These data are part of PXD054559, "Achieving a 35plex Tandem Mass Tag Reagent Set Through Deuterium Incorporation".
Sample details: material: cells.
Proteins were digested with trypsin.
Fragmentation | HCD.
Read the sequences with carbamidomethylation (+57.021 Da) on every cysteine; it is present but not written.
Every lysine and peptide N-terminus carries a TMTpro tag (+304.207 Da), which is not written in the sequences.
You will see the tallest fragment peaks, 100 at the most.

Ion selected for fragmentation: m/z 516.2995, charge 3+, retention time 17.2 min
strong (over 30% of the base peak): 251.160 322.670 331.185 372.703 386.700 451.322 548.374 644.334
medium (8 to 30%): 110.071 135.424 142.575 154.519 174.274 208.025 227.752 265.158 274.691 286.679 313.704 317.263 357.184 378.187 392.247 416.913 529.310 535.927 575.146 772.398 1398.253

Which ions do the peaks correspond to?
| m/z | ion |
|---|---|
| 110.07 | imm. H |
| 265.16 | b2++ |
| 274.69 | y2++ |
| 322.67 | b3++ |
| 378.19 | b4-NH3++ |
| 386.70 | b4++ |
| 392.25 | b1 |
| 451.32 | y1 |
| 529.31 | b2 |
| 548.37 | y2 |
| 644.33 | b3 |
| 772.40 | b4 |

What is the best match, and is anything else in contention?
SHDQLNPK, 99%

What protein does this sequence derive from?
ATP-dependent DNA helicase DDX31 (DDX31, Q9H8H2), residues 449 to 456.

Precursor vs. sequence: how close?
Expected m/z 516.2993; deviation +0.4 ppm.

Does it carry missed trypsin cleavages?
None present.

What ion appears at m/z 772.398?
You are looking at b4 at m/z 772.398, which corresponds to the first 4 residues (SHDQ), charge 1+.